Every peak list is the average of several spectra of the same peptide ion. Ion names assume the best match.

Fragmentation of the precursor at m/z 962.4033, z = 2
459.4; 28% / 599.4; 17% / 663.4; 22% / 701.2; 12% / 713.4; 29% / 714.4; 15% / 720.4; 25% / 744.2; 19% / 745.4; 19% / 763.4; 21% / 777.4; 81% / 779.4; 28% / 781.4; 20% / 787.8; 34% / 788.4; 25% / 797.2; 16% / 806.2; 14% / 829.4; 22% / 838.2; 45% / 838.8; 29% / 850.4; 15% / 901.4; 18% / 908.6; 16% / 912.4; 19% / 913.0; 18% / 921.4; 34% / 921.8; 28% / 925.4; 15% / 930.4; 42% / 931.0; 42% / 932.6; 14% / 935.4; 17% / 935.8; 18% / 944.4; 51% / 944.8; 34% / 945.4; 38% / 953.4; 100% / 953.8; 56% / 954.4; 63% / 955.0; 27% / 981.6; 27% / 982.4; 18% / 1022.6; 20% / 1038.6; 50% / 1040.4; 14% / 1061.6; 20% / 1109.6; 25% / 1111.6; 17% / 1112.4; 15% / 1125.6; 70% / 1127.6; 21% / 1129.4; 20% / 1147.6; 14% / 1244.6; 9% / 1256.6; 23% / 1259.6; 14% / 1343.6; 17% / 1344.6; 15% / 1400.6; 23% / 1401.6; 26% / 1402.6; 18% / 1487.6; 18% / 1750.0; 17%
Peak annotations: 459.4 (y5); 663.4 (y7); 720.4 (y8); 777.4 (y9); 981.6 (y11); 1038.6 (y12); 1125.6 (y13); 1256.6 (y14); 1343.6 (y15); 1400.6 (y16); 701.2 (y16++); 1487.6 (y17); 787.8 (y18++); 838.8 (y19++); 1147.6 (b12); 781.4 (b8-H2O); 925.4 (b10-H2O); 1129.4 (b12-H2O); 953.4 (precursor-H2O++); 982.4 (y11 13C); 1344.6 (y15 13C)
Peptide: TFTSSGSMSGGM[Oxidation]GGGM[Oxidation]GGGIR (confidence 98%)
Modifications: oxidation on M12 and oxidation on M16; Calculated monoisotopic mass: 1922.7921 Da; Bond coverage: 13 of 20; Residues whose order the peaks leave open: T1-F2, G11-M12, G15-M16, G17-R21

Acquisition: The analysed material came from Danio rerio. Ions fragmented via CID. Fragments were measured at unit resolution, so match them within 0.5 m/z.